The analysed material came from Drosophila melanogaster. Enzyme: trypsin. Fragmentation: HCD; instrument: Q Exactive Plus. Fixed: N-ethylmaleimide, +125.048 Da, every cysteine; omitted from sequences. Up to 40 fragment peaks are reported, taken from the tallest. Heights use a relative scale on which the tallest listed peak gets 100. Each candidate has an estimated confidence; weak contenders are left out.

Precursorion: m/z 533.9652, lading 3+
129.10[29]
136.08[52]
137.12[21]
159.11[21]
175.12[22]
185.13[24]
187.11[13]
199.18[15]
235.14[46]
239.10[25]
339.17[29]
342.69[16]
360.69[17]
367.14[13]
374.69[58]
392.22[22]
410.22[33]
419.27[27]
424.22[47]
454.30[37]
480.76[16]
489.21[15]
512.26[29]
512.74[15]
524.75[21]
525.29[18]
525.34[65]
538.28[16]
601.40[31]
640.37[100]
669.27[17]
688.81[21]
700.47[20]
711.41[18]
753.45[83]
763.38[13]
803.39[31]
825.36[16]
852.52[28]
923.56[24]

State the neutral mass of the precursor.
With 1.00728 as the proton mass, (m/z − 1.00728) × 3 = 1598.874 Da.

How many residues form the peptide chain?
Peptide length = 14 residues.

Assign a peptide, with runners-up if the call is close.
- M(ox)K(+8)QHQAVLDAGVLR(+10)	98%

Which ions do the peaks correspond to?
y1 (185.13) | y4 (454.30) | y5 (525.34) | y6 (640.37) | y7 (753.45) | y8 (852.52) | y9 (923.56) | b5++ (339.17) | b6++ (374.69) | b7++ (424.22) | b8++ (480.76) | b9++ (538.28)

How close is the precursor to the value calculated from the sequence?
With a calculated m/z of 533.9633, the error comes to +3.5 ppm.

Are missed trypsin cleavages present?
Zero missed sites.